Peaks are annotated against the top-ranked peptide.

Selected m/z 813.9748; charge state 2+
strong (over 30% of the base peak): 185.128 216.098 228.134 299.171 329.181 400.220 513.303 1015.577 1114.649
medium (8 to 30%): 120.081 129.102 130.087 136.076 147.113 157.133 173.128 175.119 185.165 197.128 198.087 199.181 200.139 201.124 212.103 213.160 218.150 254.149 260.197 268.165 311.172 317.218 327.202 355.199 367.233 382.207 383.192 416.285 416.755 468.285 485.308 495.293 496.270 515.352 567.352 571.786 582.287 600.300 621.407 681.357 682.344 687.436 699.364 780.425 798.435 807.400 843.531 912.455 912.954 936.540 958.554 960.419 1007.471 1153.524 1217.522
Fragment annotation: 147.113 [y1] | 218.150 [y2] | 317.218 [y3] | 416.285 [y4] | 515.352 [y5] | 687.436 [y7] | 843.531 [y9] | 958.554 [y10] | 1015.577 [y11] | 1114.649 [y12] | 185.128 [b2] | 400.220 [b4] | 513.303 [b5] | 129.102 [y1-H2O] | 130.087 [y1-NH3] | 200.139 [y2-H2O] | 201.124 [y2-NH3] | 268.165 [b3-H2O] | 382.207 [b4-H2O] | 383.192 [b4-NH3] | 495.293 [b5-H2O] | 496.270 [b5-NH3] | 157.133 [a2] | 485.308 [a5] | 185.165 [int(LV-CO)] | 198.087 [int(TN-H2O)] | 213.160 [int(LV)] | 216.098 [int(TN)] | 228.134 [int(NL)] | 311.172 [int(LTN-H2O)] | 327.202 [int(NLV)] | 329.181 [int(LTN)]
Interpretation: ALTNLVGN[Deamidated]GVATVVVAK - 99%
PTMs: deamidation on N8; Elemental formula: C72H127N19O23; Theoretical neutral mass: 1625.9352 Da; Precursor error: -0.1 ppm; Matched intensity: 65%; Cleavages seen: 12 of 16; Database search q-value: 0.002; Precursor neutral mass: 1625.935 Da

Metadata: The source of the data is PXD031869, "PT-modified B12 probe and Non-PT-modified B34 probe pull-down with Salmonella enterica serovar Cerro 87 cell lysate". The analysed material came from Salmonella enterica subsp. enterica serovar Cerro. Sample details: strain: Cerro 87; material: cell lysate pull-down; medium: LB; treatment: PT-modified DNA probe B12 pull-down. Protein digestion was performed with trypsin. What were the spectra measured on? Q Exactive.